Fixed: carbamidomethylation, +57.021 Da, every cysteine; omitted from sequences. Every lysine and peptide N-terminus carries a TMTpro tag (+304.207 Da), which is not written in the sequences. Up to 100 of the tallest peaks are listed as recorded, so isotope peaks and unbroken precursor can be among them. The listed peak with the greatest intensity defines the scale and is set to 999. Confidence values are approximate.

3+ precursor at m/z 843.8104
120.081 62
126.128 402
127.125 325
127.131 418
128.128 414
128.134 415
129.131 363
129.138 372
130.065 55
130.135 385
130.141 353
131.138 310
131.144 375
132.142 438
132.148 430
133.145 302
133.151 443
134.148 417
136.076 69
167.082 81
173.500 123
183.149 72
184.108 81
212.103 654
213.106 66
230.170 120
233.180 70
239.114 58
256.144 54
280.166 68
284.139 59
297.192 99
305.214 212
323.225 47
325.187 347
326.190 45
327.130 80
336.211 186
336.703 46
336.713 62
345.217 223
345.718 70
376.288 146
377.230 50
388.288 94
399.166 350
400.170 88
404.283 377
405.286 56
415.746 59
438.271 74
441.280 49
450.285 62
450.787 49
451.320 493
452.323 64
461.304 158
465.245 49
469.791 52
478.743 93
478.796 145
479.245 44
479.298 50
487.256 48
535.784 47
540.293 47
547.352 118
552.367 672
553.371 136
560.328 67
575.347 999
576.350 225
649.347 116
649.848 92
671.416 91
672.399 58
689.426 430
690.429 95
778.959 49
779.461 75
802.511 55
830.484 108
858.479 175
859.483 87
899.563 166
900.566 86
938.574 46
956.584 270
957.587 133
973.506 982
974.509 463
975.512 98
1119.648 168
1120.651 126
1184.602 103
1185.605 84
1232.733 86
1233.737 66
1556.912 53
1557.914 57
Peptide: VGNPWDPNILYGPLHTK (confident, 99%)
Mods: only the fixed ones
Elemental formula: C106[13C]14H183N25[15N]4O30
Error: +2.3 ppm
Bond coverage: 15 of 16
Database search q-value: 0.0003
Protein match: Alpha-aminoadipic semialdehyde dehydrogenase (Aldh7a1, Q64057)
Taxon: Rattus norvegicus
Order taken from the database: P7-N8
Peak assignments:
- 126.128: tag reporter
- 127.125: tag reporter
- 127.131: tag reporter
- 128.128: tag reporter
- 128.134: tag reporter
- 129.131: tag reporter
- 129.138: tag reporter
- 130.135: tag reporter
- 130.141: tag reporter
- 131.138: tag reporter
- 131.144: tag reporter
- 132.142: tag reporter
- 132.148: tag reporter
- 133.145: tag reporter
- 133.151: tag reporter
- 134.148: tag reporter
- 136.076: imm. Y
- 184.108: internal NP-28
- 212.103: internal NP
- 213.106: internal NP isotope
- 239.114: internal HT
- 256.144: internal PW-28
- 284.139: internal PW
- 305.214: tag ion
- 325.187: internal PNI
- 326.190: internal PNI isotope
- 327.130: internal DPN
- 336.211: y3-18^2+
- 336.703: y3-17^2+
- 336.713: y3-18^2+ isotope
- 345.217: y3^2+
- 345.718: y3^2+ isotope
- 376.288: a1
- 399.166: internal PWD
- 400.170: internal PWD isotope
- 404.283: b1
- 405.286: b1 isotope
- 438.271: internal PNIL
- 441.280: y5-18^2+
- 450.285: y5^2+
- 450.787: y5^2+ isotope
- 451.320: y1
- 452.323: y1 isotope
- 461.304: b2
- 469.791: y6-18^2+
- 478.796: y6^2+
- 479.298: y6^2+ isotope
- 547.352: a3
- 552.367: y2
- 553.371: y2 isotope
- 560.328: y7^2+
- 575.347: b3
- 576.350: b3 isotope
- 671.416: y3-18
- 672.399: b4
- 689.426: y3
- 690.429: y3 isotope
- 778.959: y11^2+
- 779.461: y11^2+ isotope
- 802.511: y4
- 830.484: a5
- 858.479: b5
- 859.483: b5 isotope
- 899.563: y5
- 900.566: y5 isotope
- 938.574: y6-18
- 956.584: y6
- 957.587: y6 isotope
- 973.506: b6
- 974.509: b6 isotope
- 975.512: b6 2nd isotope
- 1119.648: y7
- 1120.651: y7 isotope
- 1184.602: b8
- 1185.605: b8 isotope
- 1232.733: y8
- 1233.737: y8 isotope
- 1556.912: y11
- 1557.914: y11 isotope

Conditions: Organism(s): Rattus norvegicus. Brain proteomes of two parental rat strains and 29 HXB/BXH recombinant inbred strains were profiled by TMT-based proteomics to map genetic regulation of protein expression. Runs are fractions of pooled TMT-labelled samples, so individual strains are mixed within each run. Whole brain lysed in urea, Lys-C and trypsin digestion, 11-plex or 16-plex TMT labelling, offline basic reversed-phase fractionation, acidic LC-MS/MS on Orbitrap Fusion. Protease: trypsin. The fragmentation method was HCD, and the measurements were made on Orbitrap Fusion.